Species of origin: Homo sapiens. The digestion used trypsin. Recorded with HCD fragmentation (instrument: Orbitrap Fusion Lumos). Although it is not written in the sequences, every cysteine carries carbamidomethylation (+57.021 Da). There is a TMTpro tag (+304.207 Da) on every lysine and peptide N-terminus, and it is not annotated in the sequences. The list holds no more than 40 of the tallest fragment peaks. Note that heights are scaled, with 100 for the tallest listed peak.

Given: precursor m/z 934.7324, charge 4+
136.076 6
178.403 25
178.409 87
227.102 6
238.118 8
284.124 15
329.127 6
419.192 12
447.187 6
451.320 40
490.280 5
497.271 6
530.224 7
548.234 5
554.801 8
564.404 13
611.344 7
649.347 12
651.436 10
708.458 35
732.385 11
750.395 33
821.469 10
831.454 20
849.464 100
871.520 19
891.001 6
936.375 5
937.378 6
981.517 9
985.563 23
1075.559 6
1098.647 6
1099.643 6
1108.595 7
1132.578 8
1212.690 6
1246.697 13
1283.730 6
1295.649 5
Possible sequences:
  SAGETVPEGYTCVEATPSALQANLNYGSLK	99%
Mods: only the fixed ones | Calculated mass: 3734.8959 Da | Mass error: +1.2 ppm | Precursor neutral mass: 3734.900 Da
Peak annotations:
136.076 6 imm Y
178.403 25 unassigned
178.409 87 unassigned
227.102 6 PE internal
238.118 8 unassigned
284.124 15 PEG internal
329.127 6 unassigned
419.192 12 unassigned
447.187 6 PEGY internal
451.320 40 y1
490.280 5 unassigned
497.271 6 PSALQ internal
530.224 7 unassigned
548.234 5 PEGYT internal
554.801 8 unassigned
564.404 13 y2
611.344 7 unassigned
649.347 12 b4
651.436 10 y3
708.458 35 y4
732.385 11 b5-H2O
750.395 33 b5
821.469 10 a6
831.454 20 b6-H2O
849.464 100 b6
871.520 19 y5
891.001 6 unassigned
936.375 5 unassigned
937.378 6 unassigned
981.517 9 unassigned
985.563 23 y6
1075.559 6 b8
1098.647 6 y7
1099.643 6 y7+i
1108.595 7 unassigned
1132.578 8 b9
1212.690 6 y8
1246.697 13 unassigned
1283.730 6 y9
1295.649 5 b10